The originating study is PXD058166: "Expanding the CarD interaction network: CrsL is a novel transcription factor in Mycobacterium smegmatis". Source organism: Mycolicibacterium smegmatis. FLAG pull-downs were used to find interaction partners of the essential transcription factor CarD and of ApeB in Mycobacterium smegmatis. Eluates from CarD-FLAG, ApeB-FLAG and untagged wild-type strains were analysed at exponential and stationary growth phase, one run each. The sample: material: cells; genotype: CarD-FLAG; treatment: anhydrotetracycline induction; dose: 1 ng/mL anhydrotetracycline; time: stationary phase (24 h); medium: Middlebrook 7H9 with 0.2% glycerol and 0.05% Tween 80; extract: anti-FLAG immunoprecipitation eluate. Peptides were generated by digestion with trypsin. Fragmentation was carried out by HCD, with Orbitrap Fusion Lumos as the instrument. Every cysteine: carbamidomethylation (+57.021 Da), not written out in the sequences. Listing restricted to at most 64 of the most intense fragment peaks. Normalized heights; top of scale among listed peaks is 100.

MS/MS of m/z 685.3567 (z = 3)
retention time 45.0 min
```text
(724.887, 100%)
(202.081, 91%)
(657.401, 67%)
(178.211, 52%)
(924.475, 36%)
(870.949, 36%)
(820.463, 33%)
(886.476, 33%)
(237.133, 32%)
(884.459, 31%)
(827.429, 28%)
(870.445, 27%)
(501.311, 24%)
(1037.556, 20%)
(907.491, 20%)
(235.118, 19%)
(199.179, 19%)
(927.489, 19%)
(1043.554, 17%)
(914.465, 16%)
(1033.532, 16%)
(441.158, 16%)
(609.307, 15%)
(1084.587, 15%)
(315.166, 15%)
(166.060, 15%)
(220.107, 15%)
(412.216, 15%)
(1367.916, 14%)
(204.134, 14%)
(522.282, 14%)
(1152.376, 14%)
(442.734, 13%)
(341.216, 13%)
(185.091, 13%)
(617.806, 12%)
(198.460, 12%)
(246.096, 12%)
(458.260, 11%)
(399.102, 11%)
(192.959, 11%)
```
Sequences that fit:
- SNLSGFPSVQLGGSYLKDGK (confidence 90%)
Formula: C91H144N24O30
Explained intensity: 36%
Bonds covered: 6 of 19
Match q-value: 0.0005
Neutral mass: 2053.048 Da
Order taken from the database: S1-N2, S4-F6, P7-Q10, G12-D18, G19-K20
Fragment annotation:
```text
(724.887, 100%) (y14 2+)
(202.081, 91%) (b2)
(657.401, 67%) (?)
(178.211, 52%) (?)
(924.475, 36%) (y9)
(870.949, 36%) (y17 2+ 13C)
(820.463, 33%) (?)
(886.476, 33%) (?)
(237.133, 32%) (?)
(884.459, 31%) (?)
(827.429, 28%) (?)
(870.445, 27%) (y17 2+)
(501.311, 24%) (?)
(1037.556, 20%) (y10)
(907.491, 20%) (?)
(235.118, 19%) (?)
(199.179, 19%) (?)
(927.489, 19%) (?)
(1043.554, 17%) (?)
(914.465, 16%) (?)
(1033.532, 16%) (?)
(441.158, 16%) (?)
(609.307, 15%) (?)
(1084.587, 15%) (?)
(315.166, 15%) (b3)
(166.060, 15%) (?)
(220.107, 15%) (?)
(412.216, 15%) (internal PSVQ)
(1367.916, 14%) (?)
(204.134, 14%) (y2)
(522.282, 14%) (?)
(1152.376, 14%) (?)
(442.734, 13%) (?)
(341.216, 13%) (internal VQL)
(185.091, 13%) (?)
(617.806, 12%) (?)
(198.460, 12%) (?)
(246.096, 12%) (?)
(458.260, 11%) (?)
(399.102, 11%) (?)
(192.959, 11%) (?)
```